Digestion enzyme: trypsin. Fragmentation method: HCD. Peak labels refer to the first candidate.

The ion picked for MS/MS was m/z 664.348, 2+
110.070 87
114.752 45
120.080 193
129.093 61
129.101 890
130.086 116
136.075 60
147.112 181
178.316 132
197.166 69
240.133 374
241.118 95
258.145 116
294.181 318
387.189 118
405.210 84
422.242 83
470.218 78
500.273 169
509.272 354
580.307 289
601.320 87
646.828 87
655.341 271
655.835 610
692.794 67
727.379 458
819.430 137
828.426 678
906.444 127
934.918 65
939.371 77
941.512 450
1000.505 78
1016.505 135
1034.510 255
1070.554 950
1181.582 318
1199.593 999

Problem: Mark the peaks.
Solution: 147.112 y1, 294.181 y2, 422.242 y3, 509.272 y4, 580.307 y5, 727.379 y6, 828.426 y7, 941.512 y8, 1070.554 y9, 1199.593 y10, 258.145 b2, 387.189 b3, 500.273 b4, 601.320 b5, 819.430 b7, 1034.510 b9, 1181.582 b10, 129.101 y1-H2O, 130.086 y1-NH3, 405.210 y3-NH3, 240.133 b2-H2O, 241.118 b2-NH3, 1016.505 b9-H2O, 655.341 precursor-H2O 2+, 655.835 precursor-NH3 2+, 120.080 imm(F)

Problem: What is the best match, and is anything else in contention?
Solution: {"KEELTFASQFK": "99%"}

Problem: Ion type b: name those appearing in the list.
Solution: b2, b3, b4, b5, b7, b9 and b10.

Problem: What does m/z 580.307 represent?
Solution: m/z 580.307 is identified as y5, representing the last 5 residues (ASQFK), charge 1+.

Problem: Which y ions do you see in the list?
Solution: y1, y2, y3, y4, y5, y6, y7, y8, y9 and y10.